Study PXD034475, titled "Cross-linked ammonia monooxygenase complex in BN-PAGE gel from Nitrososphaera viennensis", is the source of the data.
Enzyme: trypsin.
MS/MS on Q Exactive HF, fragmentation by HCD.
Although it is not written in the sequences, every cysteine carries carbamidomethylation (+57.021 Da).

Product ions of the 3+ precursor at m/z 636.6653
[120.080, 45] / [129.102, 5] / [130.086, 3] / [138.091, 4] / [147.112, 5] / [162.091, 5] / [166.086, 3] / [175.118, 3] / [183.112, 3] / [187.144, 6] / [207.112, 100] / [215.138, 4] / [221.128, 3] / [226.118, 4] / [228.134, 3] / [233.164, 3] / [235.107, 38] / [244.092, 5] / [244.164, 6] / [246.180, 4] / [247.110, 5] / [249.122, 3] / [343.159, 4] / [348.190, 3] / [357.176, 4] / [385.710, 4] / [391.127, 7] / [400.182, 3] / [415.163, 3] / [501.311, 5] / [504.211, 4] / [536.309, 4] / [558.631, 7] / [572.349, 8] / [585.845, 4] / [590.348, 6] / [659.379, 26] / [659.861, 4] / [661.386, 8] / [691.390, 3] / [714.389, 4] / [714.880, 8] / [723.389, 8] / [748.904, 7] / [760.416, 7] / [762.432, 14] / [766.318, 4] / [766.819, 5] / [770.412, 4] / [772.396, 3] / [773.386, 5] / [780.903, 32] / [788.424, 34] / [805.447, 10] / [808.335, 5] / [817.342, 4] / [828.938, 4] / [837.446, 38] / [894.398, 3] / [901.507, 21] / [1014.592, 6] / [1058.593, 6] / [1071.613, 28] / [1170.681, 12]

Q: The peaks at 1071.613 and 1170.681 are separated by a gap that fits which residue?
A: The match is valine (V): gap 99.068, residue mass 99.068.

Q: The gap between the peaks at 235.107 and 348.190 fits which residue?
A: The two peaks differ by 113.083; this matches leucine or isoleucine (L/I), residue mass 113.084.

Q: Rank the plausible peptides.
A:
1. SFLDQM[+15.9949]VGLIESATRPK (confidence 0.99)

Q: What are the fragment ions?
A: 120.080 (imm F), 129.102 (y1-H2O), 130.086 (y1-NH3), 147.112 (y1), 207.112 (a2), 235.107 (b2), 244.092 (internal DQ), 244.164 (y2), 247.110 (internal M[+15.9949]V), 348.190 (b3), 357.176 (internal LDQ), 385.710 (y7-H2O(2+)), 391.127 (internal DQM[+15.9949]), 501.311 (y4), 504.211 (internal LDQM[+15.9949]), 536.309 (y10(2+)), 558.631 (y15(3+)), 572.349 (y5), 585.845 (y11(2+)), 659.379 (y6), 691.390 (y13-CH4SO(2+)), 714.389 (y13-H2O(2+)), 714.880 (y13-NH3(2+)), 723.389 (y13(2+)), 748.904 (y14-CH4SO(2+)), 770.412 (y7-H2O), 772.396 (y14-NH3(2+)), 780.903 (y14(2+)), 788.424 (y7), 805.447 (y15-CH4SO(2+)), 828.938 (y15-NH3(2+)), 837.446 (y15(2+)), 894.398 (b8), 901.507 (y8), 1014.592 (y9), 1071.613 (y10), 1170.681 (y11)